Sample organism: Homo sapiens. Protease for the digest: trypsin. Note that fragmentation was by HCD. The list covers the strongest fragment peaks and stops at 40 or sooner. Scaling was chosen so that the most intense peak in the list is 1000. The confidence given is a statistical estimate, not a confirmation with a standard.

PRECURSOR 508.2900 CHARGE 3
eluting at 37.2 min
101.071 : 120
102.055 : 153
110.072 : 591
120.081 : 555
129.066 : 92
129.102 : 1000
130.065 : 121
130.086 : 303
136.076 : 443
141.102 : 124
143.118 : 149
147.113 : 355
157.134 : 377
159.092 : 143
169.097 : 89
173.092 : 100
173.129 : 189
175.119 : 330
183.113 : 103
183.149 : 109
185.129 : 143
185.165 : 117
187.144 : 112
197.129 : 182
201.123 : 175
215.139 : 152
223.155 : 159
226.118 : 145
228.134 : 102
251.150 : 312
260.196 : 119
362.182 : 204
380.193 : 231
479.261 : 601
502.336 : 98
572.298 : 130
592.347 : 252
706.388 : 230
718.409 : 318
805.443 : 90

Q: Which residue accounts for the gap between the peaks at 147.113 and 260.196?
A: They sit 113.083 apart, and that matches leucine or isoleucine (L/I) (residue mass 113.084).

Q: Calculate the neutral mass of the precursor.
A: Taking the proton mass 1.00728 off the m/z and then multiplying by 3 gives 1521.848 Da.

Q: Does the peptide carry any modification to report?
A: The answer is no.

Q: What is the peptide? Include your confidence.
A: HLEVLNVSENKLK
Match probability: 99%

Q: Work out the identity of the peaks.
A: 102.055 imm. E; 110.072 imm. H; 129.102 y1-18; 130.086 y1-17; 147.113 y1; 223.155 a2; 228.134 internal LN; 251.150 b2; 260.196 y2; 362.182 b3-18; 380.193 b3; 479.261 b4; 502.336 y4; 592.347 b5; 706.388 b6; 718.409 y6

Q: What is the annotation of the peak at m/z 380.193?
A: The annotation at m/z 380.193 is b3, which stands for the first 3 residues (HLE), charge 1+.

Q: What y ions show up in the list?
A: y1, y2, y4 and y6.

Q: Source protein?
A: Tubulin-specific chaperone E (TBCE, Q15813), residues 180 to 192.

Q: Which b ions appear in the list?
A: b2, b3, b4, b5 and b6.